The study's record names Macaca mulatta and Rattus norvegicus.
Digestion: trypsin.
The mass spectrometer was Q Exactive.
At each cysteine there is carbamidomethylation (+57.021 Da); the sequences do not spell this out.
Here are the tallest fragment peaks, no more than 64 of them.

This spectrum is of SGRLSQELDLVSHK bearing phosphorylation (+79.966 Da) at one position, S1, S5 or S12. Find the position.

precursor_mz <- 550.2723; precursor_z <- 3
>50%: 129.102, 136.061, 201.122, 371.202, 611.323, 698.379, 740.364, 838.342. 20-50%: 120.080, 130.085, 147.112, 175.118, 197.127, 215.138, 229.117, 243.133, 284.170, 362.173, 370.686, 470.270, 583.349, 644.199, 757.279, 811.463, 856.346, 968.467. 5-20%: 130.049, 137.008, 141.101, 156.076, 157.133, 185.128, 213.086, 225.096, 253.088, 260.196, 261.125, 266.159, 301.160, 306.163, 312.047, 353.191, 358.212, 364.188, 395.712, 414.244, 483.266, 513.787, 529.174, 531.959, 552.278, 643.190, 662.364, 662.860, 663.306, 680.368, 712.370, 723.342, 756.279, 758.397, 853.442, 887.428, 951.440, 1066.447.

So it is S5: SGRLS(ph)QELDLVSHK. The signal assigned to b3 at 301.160 and b4 at 414.244 is compatible with S5 and not with S1. A modification at S5 accounts for y3 at 371.202, y6 at 698.379 and b7 at 838.342, whereas one at S12 does not.

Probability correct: 99%
Annotated peaks: 129.102 y1-H2O | 130.085 y1-NH3 | 147.112 y1 | 201.122 int LD-CO | 215.138 int EL-CO | 225.096 int SH | 229.117 int LD | 243.133 int EL | 266.159 y2-H2O | 284.170 y2 | 301.160 b3 | 306.163 b6-H3PO4^2+ | 353.191 y3-H2O | 370.686 b7-H3PO4^2+ | 371.202 y3 | 414.244 b4 | 470.270 y4 | 483.266 b5-H3PO4 | 583.349 y5 | 611.323 b6-H3PO4 | 680.368 y6-H2O | 698.379 y6 | 740.364 b7-H3PO4 | 811.463 y7 | 838.342 b7 | 853.442 b8-H3PO4 | 968.467 b9-H3PO4 | 1066.447 b9